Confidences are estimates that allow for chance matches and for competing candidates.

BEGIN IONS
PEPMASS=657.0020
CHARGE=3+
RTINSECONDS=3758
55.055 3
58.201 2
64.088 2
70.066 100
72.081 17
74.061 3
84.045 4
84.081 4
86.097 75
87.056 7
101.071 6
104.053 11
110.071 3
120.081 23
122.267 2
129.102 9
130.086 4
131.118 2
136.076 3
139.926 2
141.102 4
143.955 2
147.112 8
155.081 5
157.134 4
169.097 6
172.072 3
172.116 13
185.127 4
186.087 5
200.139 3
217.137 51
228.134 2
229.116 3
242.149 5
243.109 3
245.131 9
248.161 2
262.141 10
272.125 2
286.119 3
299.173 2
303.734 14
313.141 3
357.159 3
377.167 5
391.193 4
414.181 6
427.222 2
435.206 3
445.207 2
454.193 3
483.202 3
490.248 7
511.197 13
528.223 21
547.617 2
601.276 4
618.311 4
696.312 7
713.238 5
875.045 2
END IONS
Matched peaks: 147.112 (y1), 74.061 (y1²⁺), 262.141 (y2), 377.167 (y3), 490.248 (y4), 618.311 (y5), 245.131 (b2), 601.276 (b6), 129.102 (y1-H2O), 130.086 (y1-NH3), 217.137 (a2), 141.102 (internal PA-CO), 155.081 (internal PG), 157.134 (internal AL-CO), 169.097 (internal PA), 172.072 (internal GN), 185.127 (internal AL), 186.087 (internal AN), 200.139 (internal NL-CO), 228.134 (internal NL), 229.116 (internal ID), 242.149 (internal LQ), 243.109 (internal AGN), 286.119 (internal PGM), 299.173 (internal LAN), 357.159 (internal PGMA), 414.181 (internal PGMAG), 528.223 (internal PGMAGN), 70.066 (immonium P), 84.045 (immonium Q-NH3), 84.081 (immonium K-NH3), 86.097 (immonium L/I), 87.056 (immonium N), 101.071 (immonium Q), 104.053 (immonium M)
Proposed sequence: MIPGMAGNPALANLQIDDK (confidence 90%)
Chemical formula: C84H141N23O27S2; Precursor mass error: +1.7 ppm; Explained intensity: 74%; Backbone bonds with an ion: 7 of 18; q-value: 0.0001; Taxon: Fructobacillus tropaeoli

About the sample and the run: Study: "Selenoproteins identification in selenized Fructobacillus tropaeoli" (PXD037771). Origin (species): Fructobacillus tropaeoli. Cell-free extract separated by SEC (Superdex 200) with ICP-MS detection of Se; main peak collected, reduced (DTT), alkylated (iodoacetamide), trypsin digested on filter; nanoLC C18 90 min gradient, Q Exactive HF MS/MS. Sample details: strain: CRL 2034; material: cell-free extract; medium: MRSf; time: 24 h growth; extract: size-exclusion chromatography selenium peak fraction, trypsin digest. The proteins underwent trypsin digestion. Note that the data were acquired on Q Exactive HF with HCD fragmentation.